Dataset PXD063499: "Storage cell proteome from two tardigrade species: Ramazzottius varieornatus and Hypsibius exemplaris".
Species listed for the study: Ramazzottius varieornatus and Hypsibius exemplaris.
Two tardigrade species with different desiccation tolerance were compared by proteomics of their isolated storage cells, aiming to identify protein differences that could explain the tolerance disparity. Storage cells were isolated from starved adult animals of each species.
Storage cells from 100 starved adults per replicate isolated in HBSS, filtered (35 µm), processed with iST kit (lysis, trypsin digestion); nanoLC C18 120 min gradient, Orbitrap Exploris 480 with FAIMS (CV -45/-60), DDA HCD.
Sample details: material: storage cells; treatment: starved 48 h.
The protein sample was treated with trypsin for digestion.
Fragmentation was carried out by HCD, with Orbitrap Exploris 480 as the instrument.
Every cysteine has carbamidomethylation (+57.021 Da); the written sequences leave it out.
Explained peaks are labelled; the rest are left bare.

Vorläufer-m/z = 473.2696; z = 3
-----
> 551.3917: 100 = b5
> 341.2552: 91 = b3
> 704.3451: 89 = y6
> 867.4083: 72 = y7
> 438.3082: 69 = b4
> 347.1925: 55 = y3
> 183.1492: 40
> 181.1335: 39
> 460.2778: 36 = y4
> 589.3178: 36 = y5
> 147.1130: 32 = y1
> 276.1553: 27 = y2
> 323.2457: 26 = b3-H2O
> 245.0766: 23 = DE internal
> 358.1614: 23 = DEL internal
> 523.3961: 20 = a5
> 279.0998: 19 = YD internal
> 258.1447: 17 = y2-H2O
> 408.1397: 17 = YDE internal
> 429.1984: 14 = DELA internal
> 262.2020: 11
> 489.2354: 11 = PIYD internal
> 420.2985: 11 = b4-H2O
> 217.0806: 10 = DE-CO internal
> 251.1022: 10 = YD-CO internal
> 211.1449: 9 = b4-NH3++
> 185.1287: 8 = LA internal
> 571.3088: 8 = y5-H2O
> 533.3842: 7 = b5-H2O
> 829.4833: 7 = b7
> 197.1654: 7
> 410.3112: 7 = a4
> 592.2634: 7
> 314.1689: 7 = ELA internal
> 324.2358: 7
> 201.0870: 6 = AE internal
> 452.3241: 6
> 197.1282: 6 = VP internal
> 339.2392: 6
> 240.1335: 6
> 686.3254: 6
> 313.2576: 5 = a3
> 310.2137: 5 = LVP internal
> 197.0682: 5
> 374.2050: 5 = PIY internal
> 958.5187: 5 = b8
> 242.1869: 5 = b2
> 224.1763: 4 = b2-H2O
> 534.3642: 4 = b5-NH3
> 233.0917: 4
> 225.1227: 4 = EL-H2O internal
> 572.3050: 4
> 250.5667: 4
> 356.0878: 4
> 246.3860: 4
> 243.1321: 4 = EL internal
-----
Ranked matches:
- KLVPIYDELAEK | firm
Mods: none; Formula: C66H108N14O20; Mass error: +0.4 ppm; Share of listed intensity explained: 85%; Cleavages seen: 10 of 11; Order not shown by the fragments: K1-L2